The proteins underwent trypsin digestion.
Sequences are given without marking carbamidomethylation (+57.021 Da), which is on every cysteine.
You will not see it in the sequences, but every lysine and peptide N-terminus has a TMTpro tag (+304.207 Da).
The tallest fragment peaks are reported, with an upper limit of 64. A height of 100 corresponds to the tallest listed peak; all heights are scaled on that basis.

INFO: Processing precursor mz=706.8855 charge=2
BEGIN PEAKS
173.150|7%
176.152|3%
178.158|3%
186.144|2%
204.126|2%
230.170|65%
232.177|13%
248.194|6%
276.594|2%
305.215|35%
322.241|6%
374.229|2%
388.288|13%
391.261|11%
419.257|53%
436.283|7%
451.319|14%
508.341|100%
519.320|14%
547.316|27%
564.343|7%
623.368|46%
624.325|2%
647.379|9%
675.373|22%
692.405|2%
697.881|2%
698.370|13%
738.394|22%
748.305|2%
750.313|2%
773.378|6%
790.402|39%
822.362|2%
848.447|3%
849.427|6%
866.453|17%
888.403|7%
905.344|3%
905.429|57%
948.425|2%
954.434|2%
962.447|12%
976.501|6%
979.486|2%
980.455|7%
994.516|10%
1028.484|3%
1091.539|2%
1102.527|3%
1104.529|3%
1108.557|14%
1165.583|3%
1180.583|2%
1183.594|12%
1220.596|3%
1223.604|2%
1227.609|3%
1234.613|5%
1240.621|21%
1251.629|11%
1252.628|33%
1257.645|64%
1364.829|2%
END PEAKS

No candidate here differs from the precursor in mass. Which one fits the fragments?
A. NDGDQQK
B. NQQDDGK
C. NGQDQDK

The peptide is NQQDDGK (B).

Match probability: 99%
Fragment annotation:
305.215: cleaved tag
391.261: a1
419.257: b1
451.319: y1
508.341: y2
519.320: a2
547.316: b2
623.368: y3
647.379: a3
675.373: b3
697.881: p-H2O(2+)
698.370: p-NH3(2+)
738.394: y4
773.378: b4-NH3
790.402: b4
848.447: y5-H2O
849.427: y5-NH3
866.453: y5
888.403: b5-NH3
905.429: b5
962.447: b6
976.501: y6-H2O
994.516: y6